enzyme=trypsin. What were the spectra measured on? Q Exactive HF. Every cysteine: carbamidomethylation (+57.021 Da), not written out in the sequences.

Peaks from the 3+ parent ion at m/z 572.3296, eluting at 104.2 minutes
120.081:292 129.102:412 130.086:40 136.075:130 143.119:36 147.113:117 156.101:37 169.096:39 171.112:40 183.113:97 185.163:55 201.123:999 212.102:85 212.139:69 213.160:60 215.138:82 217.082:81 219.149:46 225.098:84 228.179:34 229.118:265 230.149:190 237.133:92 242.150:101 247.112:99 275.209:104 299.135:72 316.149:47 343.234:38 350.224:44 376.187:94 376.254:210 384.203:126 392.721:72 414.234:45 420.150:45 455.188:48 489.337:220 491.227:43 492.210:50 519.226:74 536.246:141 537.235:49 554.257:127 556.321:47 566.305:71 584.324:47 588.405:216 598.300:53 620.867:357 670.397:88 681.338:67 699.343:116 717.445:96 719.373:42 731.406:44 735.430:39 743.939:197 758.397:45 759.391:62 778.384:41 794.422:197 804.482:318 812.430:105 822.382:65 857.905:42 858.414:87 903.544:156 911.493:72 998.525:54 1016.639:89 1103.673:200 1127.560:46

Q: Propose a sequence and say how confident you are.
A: DLFVHSIVSEVITKK [confident]

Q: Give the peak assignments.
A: a2 = 201.12 | y1-H2O = 129.10 | y11++ = 620.87 | y7 = 804.48 | imm(F) = 120.08 | b2 = 229.12 | y4 = 489.34 | y5 = 588.41 | y3 = 376.25 | y10 = 1103.67 | b7-H2O = 794.42 | y13++ = 743.94 | internal TK = 230.15 | y8 = 903.54 | internal FVH = 384.20 | y1 = 147.11 | b6 = 699.34 | b7 = 812.43 | y2 = 275.21 | y6 = 717.45 | b3 = 376.19 | internal VH = 237.13 | y9 = 1016.64 | y12++ = 670.40 | internal HS = 225.10 | internal IT = 215.14 | internal SE = 217.08 | b8 = 911.49 | internal TK-H2O = 212.14 | b6-H2O = 681.34 | internal IV = 213.16 | internal IV-CO = 185.16 | b9 = 998.53 | internal VSE = 316.15 | b10 = 1127.56 | y6-H2O++ = 350.22 | y1-NH3 = 130.09 | y13-NH3++ = 735.43 | internal ITK = 343.23